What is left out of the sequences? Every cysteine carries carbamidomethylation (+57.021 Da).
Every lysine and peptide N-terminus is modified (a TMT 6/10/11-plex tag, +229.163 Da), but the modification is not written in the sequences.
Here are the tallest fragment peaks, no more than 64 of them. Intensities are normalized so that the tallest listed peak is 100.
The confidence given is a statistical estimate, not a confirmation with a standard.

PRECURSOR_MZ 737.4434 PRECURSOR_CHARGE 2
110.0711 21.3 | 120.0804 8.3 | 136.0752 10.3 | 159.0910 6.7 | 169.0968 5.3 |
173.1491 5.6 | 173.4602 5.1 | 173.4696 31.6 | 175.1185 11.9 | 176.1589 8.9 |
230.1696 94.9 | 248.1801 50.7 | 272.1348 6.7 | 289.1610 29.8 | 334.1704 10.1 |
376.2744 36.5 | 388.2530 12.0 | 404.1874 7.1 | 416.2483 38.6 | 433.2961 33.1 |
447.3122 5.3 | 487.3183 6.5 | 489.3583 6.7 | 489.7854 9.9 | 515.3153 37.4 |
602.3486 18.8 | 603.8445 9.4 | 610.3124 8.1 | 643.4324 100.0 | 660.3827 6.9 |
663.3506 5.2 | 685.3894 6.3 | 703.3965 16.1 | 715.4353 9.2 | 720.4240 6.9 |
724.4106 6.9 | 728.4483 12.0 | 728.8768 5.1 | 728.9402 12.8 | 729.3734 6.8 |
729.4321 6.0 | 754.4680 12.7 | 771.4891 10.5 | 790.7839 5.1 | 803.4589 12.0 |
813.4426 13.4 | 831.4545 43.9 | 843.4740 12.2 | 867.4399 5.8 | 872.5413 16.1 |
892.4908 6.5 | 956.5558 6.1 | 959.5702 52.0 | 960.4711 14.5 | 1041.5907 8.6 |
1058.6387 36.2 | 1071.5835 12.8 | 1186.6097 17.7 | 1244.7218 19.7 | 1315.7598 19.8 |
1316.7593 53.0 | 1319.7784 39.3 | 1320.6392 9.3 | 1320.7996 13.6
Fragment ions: {"159.0910": "imm W", "230.1696": "intact tag", "376.2744": "y1", "388.2530": "a1", "416.2483": "b1", "433.2961": "y2", "487.3183": "a2", "515.3153": "b2", "602.3486": "b3", "643.4324": "y4", "685.3894": "b4-H2O", "703.3965": "b4", "754.4680": "y5-NH3", "771.4891": "y5", "803.4589": "a5", "813.4426": "b5-H2O", "831.4545": "b5", "872.5413": "y6", "959.5702": "y7", "1041.5907": "b7", "1058.6387": "y8"}
Shortlist:
#1 WVSTQPLGK 99%
Mods: only the fixed ones | Elemental formula: C63[13C]8H114N14[15N]2O17 | Explained intensity: 52% | Cleavages seen: 7 of 8 | From protein: Putative sporulation-related protein (CTHT_0047720, G0SAT6) | Measured neutral mass: 1472.872 Da | Residues the ladder does not order: P6-L7
Looks chimeric with: GLDLSQLDDNR (2+, m/z 737.89): y1 175.1185, y2 289.1610, y3 404.1874, b6 843.4740, b7 956.5558, y8 960.4711, b8 1071.5835, b9 1186.6097

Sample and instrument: Sample from Thermochaetoides thermophila. The sample: strain: CGMCC 3.17990; material: mycelium; medium: CCM medium; time: 3 days growth; temperature: 30, 50 and 55 °C mixed in one TMT set; fraction: 8. Cleaved with trypsin. Precursors were fragmented using HCD; instrument: Q Exactive Plus.